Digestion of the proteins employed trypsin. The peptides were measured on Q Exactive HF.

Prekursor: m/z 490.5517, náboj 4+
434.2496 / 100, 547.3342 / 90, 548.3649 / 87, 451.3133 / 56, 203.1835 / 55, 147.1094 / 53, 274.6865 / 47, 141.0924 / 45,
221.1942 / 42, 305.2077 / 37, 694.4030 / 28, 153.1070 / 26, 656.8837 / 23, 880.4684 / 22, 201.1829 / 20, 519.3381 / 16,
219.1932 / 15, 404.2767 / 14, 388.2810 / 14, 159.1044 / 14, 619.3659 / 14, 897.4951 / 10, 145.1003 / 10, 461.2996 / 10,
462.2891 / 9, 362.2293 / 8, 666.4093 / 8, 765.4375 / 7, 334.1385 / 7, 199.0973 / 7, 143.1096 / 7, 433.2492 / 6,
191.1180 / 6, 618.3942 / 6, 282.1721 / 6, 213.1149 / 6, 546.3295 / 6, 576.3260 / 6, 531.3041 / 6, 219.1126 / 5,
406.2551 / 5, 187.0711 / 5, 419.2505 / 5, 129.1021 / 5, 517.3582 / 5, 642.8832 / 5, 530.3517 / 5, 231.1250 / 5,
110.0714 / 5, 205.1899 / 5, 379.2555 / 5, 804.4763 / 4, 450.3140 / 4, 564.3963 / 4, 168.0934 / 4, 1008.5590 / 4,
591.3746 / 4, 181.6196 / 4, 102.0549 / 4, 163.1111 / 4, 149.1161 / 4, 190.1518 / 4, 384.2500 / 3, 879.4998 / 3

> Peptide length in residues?
Residues: 9.

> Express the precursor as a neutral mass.
The expression (m/z − 1.00728) × 4 evaluates to 1958.178 Da.

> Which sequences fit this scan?
[iTRAQ8plex]-ELFADK[iTRAQ8plex]VPK[iTRAQ8plex], probability 0.99

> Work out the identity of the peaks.
102.0549 [imm. E]; 187.0711 [AD internal]; 191.1180 [FA-CO internal]; 219.1126 [FA internal]; 274.6865 [y2++]; 305.2077 [cleaved tag]; 334.1385 [FAD internal]; 406.2551 [a1]; 434.2496 [b1]; 451.3133 [y1]; 519.3381 [a2]; 530.3517 [y2-H2O]; 547.3342 [b2]; 548.3649 [y2]; 619.3659 [ADK[iTRAQ8plex] internal]; 656.8837 [b6++]; 666.4093 [a3]; 694.4030 [b3]; 765.4375 [b4]; 880.4684 [b5]

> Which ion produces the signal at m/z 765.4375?
At m/z 765.4375 the ion is b4, which denotes the first 4 residues (ELFA), charge 1+.